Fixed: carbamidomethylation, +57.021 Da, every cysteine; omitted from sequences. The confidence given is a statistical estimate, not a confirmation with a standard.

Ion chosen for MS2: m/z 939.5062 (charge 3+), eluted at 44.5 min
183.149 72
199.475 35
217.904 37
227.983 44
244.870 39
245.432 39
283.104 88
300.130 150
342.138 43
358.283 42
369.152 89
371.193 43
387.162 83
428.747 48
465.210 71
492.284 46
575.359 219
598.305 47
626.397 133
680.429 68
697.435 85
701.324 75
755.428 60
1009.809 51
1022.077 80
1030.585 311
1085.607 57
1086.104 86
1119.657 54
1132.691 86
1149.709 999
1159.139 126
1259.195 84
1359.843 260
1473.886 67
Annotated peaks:
ion	m/z
y5+	626.397
y6+ +A	697.435
y11+	1149.709
y11++	575.359
y13+ +PI	1359.843
y13++	680.429
y14+ +N	1473.886
y19++	1030.585
y21++ +EQ	1159.139
y23++ +SI	1259.195
b3+ +NGQ	300.130
b4+ +S	387.162
y11-NH3+	1132.691
y19-NH3++	1022.077
y20-H2O++	1085.607
y20-NH3++	1086.104
b3-NH3+	283.104
b4-H2O+	369.152
internal IEQ	371.193
internal PVNFEN	701.324
ID: NGQSIEQPVNFENPIPLGGKAPLQLR
Match confidence: 90%
Theoretical neutral mass: 2815.4981 Da
Precursor error: -0.5 ppm
Intensity explained: 81%
Bonds covered: 9 of 25
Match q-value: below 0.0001
Species: Chaetomium thermophilum
Precursor neutral mass: 2815.497 Da

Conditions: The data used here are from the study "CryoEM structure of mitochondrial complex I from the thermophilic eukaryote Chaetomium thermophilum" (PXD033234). Source organism: Thermochaetoides thermophila. Recorded for this sample: material: purified mitochondrial complex I. Proteins were proteolysed with trypsin. The mass spectrometer used was Orbitrap Fusion Lumos, with HCD as the fragmentation method.